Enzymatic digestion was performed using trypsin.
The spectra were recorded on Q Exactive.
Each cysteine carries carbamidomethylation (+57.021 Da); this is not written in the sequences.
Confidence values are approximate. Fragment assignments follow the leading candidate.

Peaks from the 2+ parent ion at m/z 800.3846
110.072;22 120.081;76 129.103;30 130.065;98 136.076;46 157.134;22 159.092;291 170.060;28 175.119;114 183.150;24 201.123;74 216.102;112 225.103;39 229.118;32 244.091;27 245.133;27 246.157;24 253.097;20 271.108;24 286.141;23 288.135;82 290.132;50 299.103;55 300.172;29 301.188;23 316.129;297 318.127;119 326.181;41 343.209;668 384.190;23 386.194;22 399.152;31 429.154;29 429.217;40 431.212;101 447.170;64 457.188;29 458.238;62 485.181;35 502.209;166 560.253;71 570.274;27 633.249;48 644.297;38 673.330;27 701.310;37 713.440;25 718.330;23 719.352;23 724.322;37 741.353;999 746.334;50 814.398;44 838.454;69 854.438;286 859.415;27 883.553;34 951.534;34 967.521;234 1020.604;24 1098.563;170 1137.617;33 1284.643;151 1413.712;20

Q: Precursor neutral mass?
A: 1598.755 Da, which is the difference m/z − 1.00728 multiplied by 2.

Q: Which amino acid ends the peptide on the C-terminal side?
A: Arginine, R.

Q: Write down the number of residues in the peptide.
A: Number of residues: 13.

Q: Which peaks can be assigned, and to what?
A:
- y1 +R, 175.119
- y2 +A, 246.157
- y3 +P, 343.209
- y4 +D, 458.238
- y6 +GE, 644.297
- y7 +P, 741.353
- y8 +L, 854.438
- y9 +L, 967.521
- y10 +M, 1098.563
- y11 +W, 1284.643
- b2 +WE, 316.129
- b3 +W, 502.209
- b4 +M, 633.249
- b5 +L, 746.334
- b6 +L, 859.415
- y3-NH3, 326.181
- y7-NH3, 724.322
- a2, 288.135
- internal-ML, 245.133
- internal-WM-CO, 290.132
- internal-WM, 318.127
- internal-PGED, 399.152
- internal-WML, 431.212
- internal-EWM, 447.170
- internal-EWML, 560.253
- imm W, 159.092

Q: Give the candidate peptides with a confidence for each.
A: {"WEWMLLPGEDPAR": 0.99}
Probably co-isolated: ADGVALYASDDLAWLGGLAHEVR (3+), giving b3 244.091, y8 838.454, y9 951.534, y10 1137.617